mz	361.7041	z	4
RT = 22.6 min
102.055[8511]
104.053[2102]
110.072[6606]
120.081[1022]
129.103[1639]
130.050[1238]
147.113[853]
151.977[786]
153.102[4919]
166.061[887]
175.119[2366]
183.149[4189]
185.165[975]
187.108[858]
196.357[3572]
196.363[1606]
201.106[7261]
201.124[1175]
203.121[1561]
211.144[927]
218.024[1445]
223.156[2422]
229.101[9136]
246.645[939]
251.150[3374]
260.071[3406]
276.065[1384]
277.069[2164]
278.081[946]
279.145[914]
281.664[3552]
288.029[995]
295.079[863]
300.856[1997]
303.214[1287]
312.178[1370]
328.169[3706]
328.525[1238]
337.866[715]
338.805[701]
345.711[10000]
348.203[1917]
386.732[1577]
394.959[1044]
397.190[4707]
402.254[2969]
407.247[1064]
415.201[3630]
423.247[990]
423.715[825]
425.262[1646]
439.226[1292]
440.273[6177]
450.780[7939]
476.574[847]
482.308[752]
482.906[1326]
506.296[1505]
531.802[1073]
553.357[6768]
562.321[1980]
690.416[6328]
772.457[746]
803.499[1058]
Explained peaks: {"147.113": "y1 +K", "303.214": "y2 +R", "440.273": "y3 +H", "553.357": "y4 +I", "690.416": "y5 +H", "345.711": "y5^2", "803.499": "y6 +I", "402.254": "y6^2", "450.780": "y7^2 +P", "300.856": "y7^3", "229.101": "b2 +PM", "328.169": "b3 +V", "415.201": "b4 +S", "129.103": "y1-18", "423.247": "y3-17", "506.296": "y8-18^2", "397.190": "b4-18", "201.106": "a2", "183.149": "int(PI-28)", "187.108": "int(VS)", "211.144": "int(PI)", "223.156": "int(IH-28)", "251.150": "int(IH)", "348.203": "int(PIH)", "102.055": "imm E", "104.053": "imm M", "110.072": "imm H"}
Candidate: PMVSEPIHIHRK (confidence 99%)
PTMs: none
Formula: C64H106N20O16S
Precursor error: +3.9 ppm
Backbone bonds with an ion: 10 of 11
Source protein: Inositol hexakisphosphate and diphosphoinositol-pentakisphosphate kinase 2 (PPIP5K2, O43314)
Residues: 950-961

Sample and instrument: Taxonomy: Homo sapiens. Digested with trypsin. The fragments were produced by HCD.